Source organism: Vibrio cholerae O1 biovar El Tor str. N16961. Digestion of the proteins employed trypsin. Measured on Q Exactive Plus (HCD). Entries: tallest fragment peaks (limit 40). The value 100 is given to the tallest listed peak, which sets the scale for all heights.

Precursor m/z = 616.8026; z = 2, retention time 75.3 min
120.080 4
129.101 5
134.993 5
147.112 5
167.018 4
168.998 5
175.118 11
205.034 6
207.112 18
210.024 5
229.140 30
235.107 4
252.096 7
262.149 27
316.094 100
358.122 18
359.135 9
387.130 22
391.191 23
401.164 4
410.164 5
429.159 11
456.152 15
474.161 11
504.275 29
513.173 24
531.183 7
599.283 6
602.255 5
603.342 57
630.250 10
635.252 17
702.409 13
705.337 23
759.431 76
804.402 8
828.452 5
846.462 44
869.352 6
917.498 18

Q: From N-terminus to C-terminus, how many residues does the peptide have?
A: The peptide has 12 residues.

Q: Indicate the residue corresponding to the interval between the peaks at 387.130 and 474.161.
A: The two peaks differ by 87.031; this matches serine (S), residue mass 87.032.

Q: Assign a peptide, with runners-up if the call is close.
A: (pyro)-QGM(ox)ASGVVIESR
Est. probability: 99%

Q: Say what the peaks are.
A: {"y1": 175.118, "b3-CH4SO": 252.096, "y2": 262.149, "b3": 316.094, "a4": 359.135, "b4": 387.130, "y3": 391.191, "b5-CH4SO": 410.164, "b5-H2O": 456.152, "b5": 474.161, "y4": 504.275, "b6-H2O": 513.173, "b6": 531.183, "a7": 602.255, "y5": 603.342, "b7": 630.250, "y6": 702.409, "y7": 759.431, "y8-H2O": 828.452, "y8": 846.462, "y9": 917.498}

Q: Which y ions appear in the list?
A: y1, y2, y3, y4, y5, y6, y7, y8 and y9.